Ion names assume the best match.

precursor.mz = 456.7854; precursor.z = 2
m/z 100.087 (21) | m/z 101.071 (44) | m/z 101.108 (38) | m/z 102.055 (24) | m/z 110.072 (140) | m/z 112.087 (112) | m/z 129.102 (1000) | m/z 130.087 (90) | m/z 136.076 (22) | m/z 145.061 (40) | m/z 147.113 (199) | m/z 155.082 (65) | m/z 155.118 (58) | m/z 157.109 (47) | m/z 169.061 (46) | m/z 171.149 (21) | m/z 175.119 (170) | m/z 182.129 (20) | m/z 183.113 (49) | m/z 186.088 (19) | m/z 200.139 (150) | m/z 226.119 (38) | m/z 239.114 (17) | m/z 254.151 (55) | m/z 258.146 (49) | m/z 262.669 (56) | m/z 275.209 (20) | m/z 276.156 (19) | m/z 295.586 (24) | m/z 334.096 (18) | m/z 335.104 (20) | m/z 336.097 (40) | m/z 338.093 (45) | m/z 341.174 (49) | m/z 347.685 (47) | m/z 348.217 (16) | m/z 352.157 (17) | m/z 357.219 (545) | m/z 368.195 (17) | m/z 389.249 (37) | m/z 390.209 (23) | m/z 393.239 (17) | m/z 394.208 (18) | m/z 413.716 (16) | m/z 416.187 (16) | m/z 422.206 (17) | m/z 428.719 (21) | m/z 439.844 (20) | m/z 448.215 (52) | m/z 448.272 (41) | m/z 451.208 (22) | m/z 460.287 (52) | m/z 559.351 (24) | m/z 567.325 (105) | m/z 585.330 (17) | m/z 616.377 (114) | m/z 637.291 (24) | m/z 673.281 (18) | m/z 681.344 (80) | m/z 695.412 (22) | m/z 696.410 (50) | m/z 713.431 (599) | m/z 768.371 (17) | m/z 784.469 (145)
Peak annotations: y1 +K = 147.113, y2 +K = 275.209, y3 +N = 389.249, y4 +A = 460.287, y5 +V = 559.351, y6 +G = 616.377, y7 +P = 713.431, y7(2+) = 357.219, y8 +A = 784.469, b2 +KA = 200.139, y1-H2O = 129.102, y1-NH3 = 130.087, y7-NH3 = 696.410, b2-H2O = 182.129, b2-NH3 = 183.113, b6-NH3(2+) = 254.151, a1 = 101.108, precursor-NH3(2+) = 448.272, int PG = 155.082, int AN = 186.088, int APG = 226.119, int PGVANK = 567.325
Assignment: KAPGVANKK
Confidence in the match: near certain, 99%
Chemical formula: C40H73N13O11
Monoisotopic mass: 911.5553 Da
Precursor mass error: +1.1 ppm
Matched intensity: 69%
Backbone bonds with an ion: 8 of 8
Source protein: Coxsackievirus and adenovirus receptor (CXADR, P78310)
Order taken from the database: none

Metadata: Sample species: Homo sapiens. Sample details: material: cell line; strain: OVISE. Digest: trypsin. Fragmentation mode: HCD.